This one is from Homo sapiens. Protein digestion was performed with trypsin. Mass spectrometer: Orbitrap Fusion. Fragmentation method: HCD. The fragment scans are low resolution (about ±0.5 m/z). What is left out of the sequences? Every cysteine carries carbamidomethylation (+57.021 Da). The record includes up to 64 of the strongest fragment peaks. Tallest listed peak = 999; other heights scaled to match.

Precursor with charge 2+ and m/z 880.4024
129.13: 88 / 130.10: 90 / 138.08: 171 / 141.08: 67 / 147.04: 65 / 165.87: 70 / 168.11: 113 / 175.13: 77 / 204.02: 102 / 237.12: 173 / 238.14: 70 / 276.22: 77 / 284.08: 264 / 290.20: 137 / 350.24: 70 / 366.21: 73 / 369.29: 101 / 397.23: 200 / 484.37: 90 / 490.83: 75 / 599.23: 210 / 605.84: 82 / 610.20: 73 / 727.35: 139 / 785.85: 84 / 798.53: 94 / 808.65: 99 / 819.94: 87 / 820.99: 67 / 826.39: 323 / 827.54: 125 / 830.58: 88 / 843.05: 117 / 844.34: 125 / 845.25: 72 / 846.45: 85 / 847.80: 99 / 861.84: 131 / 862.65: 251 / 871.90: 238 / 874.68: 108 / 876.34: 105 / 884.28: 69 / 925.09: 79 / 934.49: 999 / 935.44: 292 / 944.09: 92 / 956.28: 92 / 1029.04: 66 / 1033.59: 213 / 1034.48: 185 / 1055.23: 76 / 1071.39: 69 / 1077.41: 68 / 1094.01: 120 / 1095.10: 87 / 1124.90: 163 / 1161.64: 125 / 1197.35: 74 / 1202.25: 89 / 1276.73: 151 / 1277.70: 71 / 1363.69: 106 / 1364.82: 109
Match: PADLSDQVPDTESETR - 0.99
Mods: none
Chemical formula: C71H114N20O32
Calculated monoisotopic mass: 1758.7908 Da
Precursor mass error: -0.3 ppm
Explained intensity: 45%
Bonds covered: 8 of 15
Species: Homo sapiens
Precursor neutral mass: 1758.790 Da
Termini: one end was not made by the enzyme
Identified fragments:
m/z 141.08: a2
m/z 175.13: y1
m/z 276.22: y2
m/z 284.08: b3
m/z 369.29: a4
m/z 397.23: b4
m/z 484.37: b5
m/z 599.23: b6
m/z 727.35: b7
m/z 826.39: b8
m/z 827.54: b8 isotope
m/z 934.49: y8
m/z 935.44: y8 isotope
m/z 1033.59: y9
m/z 1161.64: y10
m/z 1276.73: y11
m/z 1277.70: y11 isotope
m/z 1363.69: y12
m/z 1364.82: y12 isotope